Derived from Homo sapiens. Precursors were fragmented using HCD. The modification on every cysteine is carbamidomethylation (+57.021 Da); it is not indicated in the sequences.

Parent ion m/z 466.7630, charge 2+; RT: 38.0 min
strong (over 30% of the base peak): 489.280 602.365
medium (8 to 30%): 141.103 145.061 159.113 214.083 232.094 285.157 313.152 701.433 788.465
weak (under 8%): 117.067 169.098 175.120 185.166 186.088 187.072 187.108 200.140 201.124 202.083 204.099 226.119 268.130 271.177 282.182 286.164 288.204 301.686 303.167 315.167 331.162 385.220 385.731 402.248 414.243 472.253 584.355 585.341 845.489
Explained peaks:
175.120 y1
288.204 y2
402.248 y3
489.280 y4
602.365 y5
301.686 y5^2+
701.433 y6
788.465 y7
845.489 y8
145.061 b2
232.094 b3
331.162 b4
271.177 y2-NH3
385.220 y3-NH3
472.253 y4-NH3
584.355 y5-H2O
585.341 y5-NH3
385.731 y7-H2O^2+
414.243 y8-H2O^2+
214.083 b3-H2O
313.152 b4-H2O
117.067 a2
204.099 a3
303.167 a4
159.113 internal SV-CO
169.098 internal SV-H2O
187.108 internal SV
201.124 internal IS
202.083 internal SN
315.167 internal ISN
Top hit: SGSVISNIR
Match probability: 99%
PTMs: none | Elemental formula: C38H69N13O14 | Monoisotopic mass: 931.5087 Da | Precursor error: +2.9 ppm | Share of listed intensity explained: 90% | Measured neutral mass: 931.511 Da | Order taken from the database: none